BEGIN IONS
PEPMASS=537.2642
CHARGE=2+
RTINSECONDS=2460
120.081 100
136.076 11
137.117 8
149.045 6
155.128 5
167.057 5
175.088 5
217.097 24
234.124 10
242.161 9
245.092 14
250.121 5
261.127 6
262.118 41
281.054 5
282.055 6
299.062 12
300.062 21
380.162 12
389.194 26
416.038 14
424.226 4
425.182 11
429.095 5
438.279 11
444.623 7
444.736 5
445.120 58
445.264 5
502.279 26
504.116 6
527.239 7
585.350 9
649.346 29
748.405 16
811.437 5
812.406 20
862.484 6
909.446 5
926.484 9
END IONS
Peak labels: y1 (155.128), y2 (242.161), y3 (389.194), y4 (502.279), y5 (649.346), y6 (812.406), b2 (262.118), b3 (425.182), y1-H2O (137.117), y4-CH4SO (438.279), y5-CH4SO (585.350), b2-NH3 (245.092), a2 (234.124), internal IM(+15.99) (261.127), internal YFI (424.226), immonium F (120.081), immonium Y (136.076)
Proposed peptides:
  FNYFIM(+15.99)SK(+8.01), 0.99
Modified residues: oxidation on M6 and a heavy SILAC label on K8
Monoisotopic mass: 1072.5143 Da
Cleavages seen: 6 of 7
Protein match: Phosphoribosylaminoimidazole-succinocarboxamide synthase (purC, P0A7D9)
Position in protein: 53-60
Organism: Escherichia coli
Neutral mass: 1072.514 Da

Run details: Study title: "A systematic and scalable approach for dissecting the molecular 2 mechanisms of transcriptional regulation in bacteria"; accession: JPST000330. Sample: Escherichia coli. The study combines massively parallel reporter assays, DNA affinity chromatography with SILAC mass spectrometry, and information-theoretic modelling to dissect bacterial promoters in Escherichia coli. Promoter DNA regions, such as those of dgoR and purT, are used as baits to identify the transcription factors that bind them, with scrambled DNA as a control. Proteins were subjected to digestion with trypsin. Data were collected with HCD fragmentation on LTQ Orbitrap Elite.